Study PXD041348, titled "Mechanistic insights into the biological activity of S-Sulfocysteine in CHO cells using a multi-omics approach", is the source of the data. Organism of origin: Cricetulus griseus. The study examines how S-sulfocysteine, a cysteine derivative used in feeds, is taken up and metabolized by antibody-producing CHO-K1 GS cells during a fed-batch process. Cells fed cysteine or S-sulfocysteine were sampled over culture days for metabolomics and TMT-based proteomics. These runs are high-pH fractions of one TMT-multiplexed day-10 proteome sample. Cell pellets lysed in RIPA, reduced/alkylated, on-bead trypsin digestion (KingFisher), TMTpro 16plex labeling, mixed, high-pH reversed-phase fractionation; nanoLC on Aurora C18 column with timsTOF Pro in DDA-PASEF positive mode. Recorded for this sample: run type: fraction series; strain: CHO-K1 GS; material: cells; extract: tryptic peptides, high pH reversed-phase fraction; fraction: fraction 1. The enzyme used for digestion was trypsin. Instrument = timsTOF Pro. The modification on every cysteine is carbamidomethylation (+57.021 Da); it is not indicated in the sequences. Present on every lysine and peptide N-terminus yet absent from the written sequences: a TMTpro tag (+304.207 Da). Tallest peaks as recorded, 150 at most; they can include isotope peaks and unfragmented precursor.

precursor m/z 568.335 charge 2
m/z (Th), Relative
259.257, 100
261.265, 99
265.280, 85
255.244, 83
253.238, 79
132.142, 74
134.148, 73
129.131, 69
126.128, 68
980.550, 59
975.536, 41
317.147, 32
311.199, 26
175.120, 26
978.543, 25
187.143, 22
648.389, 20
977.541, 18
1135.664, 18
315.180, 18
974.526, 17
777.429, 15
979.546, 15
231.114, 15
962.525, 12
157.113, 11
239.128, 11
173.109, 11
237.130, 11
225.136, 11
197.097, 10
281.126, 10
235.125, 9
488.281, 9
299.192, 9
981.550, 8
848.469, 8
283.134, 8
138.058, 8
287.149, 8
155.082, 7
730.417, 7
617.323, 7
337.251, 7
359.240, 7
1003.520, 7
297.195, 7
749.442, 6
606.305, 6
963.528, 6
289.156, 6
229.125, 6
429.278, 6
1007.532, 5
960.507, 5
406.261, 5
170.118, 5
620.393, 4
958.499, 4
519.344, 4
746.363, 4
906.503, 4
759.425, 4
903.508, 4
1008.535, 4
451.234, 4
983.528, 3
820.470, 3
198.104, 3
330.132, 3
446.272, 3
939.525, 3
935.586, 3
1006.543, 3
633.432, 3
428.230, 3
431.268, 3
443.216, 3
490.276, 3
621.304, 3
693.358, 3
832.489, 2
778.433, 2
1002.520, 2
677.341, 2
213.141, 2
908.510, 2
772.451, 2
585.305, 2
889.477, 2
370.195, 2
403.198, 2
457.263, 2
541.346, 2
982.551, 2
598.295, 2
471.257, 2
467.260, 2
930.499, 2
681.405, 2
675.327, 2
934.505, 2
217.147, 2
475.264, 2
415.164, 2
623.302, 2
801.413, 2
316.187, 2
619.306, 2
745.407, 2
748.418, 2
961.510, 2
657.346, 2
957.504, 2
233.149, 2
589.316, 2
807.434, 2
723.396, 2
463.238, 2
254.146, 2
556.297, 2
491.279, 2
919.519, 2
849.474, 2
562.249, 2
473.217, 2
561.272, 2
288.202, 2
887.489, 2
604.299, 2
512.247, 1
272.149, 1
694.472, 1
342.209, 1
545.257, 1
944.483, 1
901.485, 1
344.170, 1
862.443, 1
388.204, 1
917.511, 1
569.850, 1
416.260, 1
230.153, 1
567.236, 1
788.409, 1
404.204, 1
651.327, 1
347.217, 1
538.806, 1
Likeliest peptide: TLEEAIR (confidence 0.75); else TIEELAR (confidence 0.10)
Another sequence also explains some of the peaks.
Measured neutral mass: 1134.655 Da
Ion assignments (best match):
126.128: reporter ion
129.131: reporter ion
132.142: reporter ion
134.148: reporter ion
175.120: y1
288.202: y2
342.209: y3-17
359.240: y3
406.261: b1
471.257: y4-17
488.281: y4
519.344: b2
617.323: y5
620.393: a3
648.389: b3
730.417: y6
759.425: b4-18
777.429: b4
778.433: b4 iso1
820.470: a5
848.469: b5
849.474: b5 iso1
1135.664: prec